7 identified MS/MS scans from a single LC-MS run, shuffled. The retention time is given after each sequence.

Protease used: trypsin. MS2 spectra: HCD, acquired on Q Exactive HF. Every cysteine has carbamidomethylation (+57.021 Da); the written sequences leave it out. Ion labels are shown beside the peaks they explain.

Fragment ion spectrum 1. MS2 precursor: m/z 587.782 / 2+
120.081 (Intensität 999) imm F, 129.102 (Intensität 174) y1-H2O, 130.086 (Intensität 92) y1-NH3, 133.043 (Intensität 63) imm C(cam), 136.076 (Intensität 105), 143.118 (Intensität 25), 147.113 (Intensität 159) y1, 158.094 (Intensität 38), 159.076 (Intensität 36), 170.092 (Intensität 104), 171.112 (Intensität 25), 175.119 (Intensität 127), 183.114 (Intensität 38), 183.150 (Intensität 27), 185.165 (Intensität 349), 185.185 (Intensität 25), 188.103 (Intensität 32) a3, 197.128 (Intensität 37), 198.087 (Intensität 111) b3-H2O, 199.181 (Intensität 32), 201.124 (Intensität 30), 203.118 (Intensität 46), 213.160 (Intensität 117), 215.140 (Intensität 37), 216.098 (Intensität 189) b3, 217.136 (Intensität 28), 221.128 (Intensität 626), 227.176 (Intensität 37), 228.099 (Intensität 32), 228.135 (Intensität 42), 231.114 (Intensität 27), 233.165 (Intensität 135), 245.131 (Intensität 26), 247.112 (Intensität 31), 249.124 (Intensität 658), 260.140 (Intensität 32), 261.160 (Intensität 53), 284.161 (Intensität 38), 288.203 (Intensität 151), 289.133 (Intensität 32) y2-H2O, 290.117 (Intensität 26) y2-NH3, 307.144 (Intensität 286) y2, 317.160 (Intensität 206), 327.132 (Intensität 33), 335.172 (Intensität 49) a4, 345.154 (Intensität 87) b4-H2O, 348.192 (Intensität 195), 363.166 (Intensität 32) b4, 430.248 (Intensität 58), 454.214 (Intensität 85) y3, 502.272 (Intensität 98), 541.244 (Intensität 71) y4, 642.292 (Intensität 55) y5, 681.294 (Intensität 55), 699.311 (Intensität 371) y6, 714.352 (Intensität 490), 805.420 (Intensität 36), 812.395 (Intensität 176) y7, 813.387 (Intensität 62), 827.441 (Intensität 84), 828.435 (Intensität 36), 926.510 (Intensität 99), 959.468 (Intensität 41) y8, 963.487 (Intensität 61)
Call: GGTFLGTSFCK [firm]
Recorded at 28.8 min

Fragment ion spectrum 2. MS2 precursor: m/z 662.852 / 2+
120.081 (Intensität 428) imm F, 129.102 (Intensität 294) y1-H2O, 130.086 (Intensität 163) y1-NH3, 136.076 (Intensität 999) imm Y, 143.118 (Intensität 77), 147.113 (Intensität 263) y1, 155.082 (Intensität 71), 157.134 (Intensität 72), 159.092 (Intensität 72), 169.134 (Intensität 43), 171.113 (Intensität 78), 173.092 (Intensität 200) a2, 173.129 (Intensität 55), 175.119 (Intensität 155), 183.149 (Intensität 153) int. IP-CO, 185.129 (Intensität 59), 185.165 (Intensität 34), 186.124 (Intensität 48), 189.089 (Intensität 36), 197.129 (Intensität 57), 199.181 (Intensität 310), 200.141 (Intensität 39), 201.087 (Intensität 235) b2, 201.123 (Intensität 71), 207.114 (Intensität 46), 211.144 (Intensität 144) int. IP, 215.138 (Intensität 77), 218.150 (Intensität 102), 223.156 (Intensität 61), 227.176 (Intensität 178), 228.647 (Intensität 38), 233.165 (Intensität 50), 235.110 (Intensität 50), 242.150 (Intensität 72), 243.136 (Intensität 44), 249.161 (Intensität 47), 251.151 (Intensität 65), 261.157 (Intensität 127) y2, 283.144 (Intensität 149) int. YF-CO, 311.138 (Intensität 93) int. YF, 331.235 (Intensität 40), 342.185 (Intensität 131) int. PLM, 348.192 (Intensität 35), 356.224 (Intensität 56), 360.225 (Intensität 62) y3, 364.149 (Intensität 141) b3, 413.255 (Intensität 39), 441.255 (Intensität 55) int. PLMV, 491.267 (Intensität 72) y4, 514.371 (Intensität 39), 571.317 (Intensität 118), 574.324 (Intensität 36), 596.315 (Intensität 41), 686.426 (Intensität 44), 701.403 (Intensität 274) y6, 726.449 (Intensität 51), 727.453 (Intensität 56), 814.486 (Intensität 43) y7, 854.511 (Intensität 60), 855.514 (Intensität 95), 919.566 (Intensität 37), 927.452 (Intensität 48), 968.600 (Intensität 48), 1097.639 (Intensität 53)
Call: AEYFIPLMVNK [firm]
Recorded at 39.5 min

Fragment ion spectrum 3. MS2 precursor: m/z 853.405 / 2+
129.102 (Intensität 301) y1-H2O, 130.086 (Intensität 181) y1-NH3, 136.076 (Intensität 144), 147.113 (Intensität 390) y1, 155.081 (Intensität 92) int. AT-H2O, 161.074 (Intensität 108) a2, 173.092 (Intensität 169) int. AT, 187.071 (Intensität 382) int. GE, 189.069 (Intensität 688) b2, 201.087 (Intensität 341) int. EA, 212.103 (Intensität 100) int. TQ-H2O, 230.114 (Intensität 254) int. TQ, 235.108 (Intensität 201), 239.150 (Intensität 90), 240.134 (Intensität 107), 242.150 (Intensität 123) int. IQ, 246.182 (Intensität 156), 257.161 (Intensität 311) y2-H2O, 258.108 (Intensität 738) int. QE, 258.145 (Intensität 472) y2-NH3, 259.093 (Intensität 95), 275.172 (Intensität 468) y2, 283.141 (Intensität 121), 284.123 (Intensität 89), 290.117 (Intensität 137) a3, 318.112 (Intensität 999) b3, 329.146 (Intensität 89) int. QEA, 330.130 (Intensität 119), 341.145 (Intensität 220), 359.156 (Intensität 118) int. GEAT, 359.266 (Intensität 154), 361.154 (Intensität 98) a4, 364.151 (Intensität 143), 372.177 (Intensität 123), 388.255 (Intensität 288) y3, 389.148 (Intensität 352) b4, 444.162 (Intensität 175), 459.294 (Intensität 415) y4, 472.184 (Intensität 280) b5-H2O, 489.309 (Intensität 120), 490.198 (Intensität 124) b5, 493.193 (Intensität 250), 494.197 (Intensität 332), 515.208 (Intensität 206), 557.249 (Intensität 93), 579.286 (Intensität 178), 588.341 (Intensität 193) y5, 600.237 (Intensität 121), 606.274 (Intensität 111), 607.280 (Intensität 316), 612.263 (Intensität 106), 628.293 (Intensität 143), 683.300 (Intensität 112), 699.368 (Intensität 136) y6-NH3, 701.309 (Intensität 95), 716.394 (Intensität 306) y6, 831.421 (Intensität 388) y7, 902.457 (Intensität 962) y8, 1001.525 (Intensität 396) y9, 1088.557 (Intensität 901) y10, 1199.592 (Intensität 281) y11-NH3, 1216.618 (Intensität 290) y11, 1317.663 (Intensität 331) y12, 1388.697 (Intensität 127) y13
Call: MGEATQSVADQEAIQK [firm]
Recorded at 18.2 min

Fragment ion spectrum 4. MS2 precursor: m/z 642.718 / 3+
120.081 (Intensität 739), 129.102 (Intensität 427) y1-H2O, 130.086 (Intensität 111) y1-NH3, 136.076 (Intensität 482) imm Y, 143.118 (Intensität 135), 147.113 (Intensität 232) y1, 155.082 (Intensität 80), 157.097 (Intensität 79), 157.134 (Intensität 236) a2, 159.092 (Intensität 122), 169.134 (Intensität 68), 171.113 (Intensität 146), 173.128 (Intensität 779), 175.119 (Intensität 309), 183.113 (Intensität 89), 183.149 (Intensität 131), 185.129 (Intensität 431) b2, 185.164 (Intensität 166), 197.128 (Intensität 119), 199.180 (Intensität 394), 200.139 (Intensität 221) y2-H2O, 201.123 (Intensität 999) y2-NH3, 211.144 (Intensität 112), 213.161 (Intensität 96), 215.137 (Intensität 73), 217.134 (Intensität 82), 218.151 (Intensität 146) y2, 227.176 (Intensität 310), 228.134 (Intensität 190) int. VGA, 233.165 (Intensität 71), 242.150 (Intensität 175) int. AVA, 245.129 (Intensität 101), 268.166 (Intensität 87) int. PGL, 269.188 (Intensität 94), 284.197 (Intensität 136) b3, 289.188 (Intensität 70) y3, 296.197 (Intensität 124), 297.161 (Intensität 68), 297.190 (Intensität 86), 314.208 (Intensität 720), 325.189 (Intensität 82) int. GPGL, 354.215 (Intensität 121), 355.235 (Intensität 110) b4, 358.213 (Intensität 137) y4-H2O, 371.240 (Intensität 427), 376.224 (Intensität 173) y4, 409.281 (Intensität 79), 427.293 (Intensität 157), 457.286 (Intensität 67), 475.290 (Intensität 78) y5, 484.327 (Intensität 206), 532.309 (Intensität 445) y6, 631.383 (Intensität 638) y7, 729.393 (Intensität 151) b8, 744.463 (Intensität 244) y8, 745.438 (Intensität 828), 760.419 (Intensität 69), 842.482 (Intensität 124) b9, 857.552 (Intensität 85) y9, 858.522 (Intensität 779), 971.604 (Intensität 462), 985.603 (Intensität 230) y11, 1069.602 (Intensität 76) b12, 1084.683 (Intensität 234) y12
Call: IAVAYGPGLVGALLVGVSAAK [firm]
Recorded at 49.0 min

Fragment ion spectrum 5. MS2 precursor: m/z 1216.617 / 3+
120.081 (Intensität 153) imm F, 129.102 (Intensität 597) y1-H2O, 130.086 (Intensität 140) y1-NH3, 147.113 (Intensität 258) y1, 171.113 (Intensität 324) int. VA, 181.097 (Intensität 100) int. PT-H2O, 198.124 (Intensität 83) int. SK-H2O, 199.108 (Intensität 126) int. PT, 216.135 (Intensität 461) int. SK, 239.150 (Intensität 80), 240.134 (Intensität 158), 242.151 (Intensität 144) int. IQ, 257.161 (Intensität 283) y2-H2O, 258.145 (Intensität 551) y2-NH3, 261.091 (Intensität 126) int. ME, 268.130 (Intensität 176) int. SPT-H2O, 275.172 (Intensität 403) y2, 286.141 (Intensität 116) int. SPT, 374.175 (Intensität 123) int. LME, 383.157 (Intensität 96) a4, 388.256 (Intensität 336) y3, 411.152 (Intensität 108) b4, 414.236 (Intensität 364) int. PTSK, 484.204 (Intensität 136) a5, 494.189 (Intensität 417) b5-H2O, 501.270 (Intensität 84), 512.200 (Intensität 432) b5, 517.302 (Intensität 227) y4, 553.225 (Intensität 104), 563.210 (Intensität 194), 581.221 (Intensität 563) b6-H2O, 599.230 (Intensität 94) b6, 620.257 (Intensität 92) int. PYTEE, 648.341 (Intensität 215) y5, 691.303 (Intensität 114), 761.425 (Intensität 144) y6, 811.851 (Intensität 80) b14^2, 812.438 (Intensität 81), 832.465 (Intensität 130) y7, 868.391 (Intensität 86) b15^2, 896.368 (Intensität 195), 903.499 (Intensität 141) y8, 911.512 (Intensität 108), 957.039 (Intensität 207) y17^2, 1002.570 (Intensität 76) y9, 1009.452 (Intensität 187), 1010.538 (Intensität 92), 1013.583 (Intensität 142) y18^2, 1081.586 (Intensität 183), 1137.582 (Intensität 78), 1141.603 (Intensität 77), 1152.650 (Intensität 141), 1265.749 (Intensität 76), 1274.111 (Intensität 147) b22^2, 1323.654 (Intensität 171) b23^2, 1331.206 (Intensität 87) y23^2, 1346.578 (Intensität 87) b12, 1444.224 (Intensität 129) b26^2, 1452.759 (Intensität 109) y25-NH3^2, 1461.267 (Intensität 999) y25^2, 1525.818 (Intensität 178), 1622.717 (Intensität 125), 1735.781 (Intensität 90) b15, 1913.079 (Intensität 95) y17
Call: (pyro)-QDSPTSKPYTEEFEIPYRPALNVVAALMEIQK [firm]
Recorded at 49.7 min

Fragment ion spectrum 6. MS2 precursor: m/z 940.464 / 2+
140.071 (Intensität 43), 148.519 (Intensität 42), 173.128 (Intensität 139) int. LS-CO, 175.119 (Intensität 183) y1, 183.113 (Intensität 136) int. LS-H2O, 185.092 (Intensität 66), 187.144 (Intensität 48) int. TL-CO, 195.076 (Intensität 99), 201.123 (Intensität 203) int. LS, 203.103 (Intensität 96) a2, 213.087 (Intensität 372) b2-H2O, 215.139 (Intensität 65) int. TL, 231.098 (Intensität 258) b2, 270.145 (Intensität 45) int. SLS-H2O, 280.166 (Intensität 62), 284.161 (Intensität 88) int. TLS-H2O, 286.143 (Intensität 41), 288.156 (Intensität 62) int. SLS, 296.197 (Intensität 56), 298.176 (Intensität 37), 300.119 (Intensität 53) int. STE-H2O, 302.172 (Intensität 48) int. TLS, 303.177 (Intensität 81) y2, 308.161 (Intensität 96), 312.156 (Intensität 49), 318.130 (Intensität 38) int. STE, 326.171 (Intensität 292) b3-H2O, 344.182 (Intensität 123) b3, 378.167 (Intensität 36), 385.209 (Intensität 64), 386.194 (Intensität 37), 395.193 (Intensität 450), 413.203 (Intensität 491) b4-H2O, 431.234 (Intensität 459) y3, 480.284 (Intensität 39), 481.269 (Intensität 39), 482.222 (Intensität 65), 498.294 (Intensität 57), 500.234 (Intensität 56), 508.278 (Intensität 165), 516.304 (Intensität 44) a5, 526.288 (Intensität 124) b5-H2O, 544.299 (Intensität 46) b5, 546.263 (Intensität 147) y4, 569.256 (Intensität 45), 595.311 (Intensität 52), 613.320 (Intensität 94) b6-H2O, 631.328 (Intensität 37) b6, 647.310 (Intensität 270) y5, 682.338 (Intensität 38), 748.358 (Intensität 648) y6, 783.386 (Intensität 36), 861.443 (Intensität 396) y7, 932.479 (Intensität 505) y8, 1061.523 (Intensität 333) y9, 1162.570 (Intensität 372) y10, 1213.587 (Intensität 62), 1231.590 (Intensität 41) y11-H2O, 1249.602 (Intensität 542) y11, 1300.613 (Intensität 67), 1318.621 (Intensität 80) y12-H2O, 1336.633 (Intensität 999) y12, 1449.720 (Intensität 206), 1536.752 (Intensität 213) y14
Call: ETLSLSSTEALTTDQQR [firm]
Recorded at 28.4 min

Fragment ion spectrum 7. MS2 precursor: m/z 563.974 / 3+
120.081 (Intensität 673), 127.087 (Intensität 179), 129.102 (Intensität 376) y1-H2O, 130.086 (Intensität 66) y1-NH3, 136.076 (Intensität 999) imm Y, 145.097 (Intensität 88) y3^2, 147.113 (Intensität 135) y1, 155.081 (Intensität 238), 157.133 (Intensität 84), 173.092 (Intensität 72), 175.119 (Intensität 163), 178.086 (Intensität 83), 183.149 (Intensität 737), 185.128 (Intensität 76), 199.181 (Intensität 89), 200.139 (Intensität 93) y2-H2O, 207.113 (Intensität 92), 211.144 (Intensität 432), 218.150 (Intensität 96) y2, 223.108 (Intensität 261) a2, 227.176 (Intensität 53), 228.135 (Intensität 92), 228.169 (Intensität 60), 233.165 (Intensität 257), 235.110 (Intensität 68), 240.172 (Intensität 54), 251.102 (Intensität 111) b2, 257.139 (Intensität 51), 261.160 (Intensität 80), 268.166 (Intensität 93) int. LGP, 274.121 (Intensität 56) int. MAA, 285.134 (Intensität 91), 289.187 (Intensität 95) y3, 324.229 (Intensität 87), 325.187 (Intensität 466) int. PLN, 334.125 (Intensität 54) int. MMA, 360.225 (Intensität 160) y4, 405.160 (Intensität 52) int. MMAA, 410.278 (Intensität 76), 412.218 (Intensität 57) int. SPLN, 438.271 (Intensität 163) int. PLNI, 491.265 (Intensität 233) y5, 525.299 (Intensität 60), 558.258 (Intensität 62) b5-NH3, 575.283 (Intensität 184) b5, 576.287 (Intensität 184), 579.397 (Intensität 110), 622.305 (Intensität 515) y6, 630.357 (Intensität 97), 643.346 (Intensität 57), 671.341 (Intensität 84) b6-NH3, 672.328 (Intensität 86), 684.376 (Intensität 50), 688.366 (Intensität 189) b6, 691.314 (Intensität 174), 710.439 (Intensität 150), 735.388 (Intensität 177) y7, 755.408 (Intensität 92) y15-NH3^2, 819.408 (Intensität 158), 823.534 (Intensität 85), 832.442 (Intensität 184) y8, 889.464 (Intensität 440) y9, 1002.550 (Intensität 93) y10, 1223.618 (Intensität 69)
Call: YSPLNILGPIMMAAAK [firm]
Recorded at 49.5 min